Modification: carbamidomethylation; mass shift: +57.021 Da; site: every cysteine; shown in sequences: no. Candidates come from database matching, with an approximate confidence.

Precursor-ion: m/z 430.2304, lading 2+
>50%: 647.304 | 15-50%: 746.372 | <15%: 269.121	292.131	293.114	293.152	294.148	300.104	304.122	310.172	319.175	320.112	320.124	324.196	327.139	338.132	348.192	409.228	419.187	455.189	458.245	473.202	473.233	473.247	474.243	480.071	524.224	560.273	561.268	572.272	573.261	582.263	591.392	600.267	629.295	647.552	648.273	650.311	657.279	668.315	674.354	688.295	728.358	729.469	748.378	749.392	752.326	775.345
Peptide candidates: {"LVSSYYK": "99%"}
Modified residues: none | Formula: C41H62N8O12 | Bonds covered: 5 of 6 | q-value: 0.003 | Observed mass: 858.446 Da | Termini: one end was not made by the enzyme
Fragment ions: 310.172 [y2+], 473.233 [y3+], 560.273 [y4+], 647.304 [y5+], 746.372 [y6+], 293.152 [y2-NH3+], 629.295 [y5-H2O+], 728.358 [y6-H2O+], 320.124 [internal SSY-H2O], 338.132 [internal SSY]

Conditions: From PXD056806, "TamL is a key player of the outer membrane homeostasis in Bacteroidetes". The sample originates from Flavobacterium johnsoniae. Sample conditions: medium: CYE medium. Protease for the digest: trypsin. Instrument for these spectra: timsTOF Pro.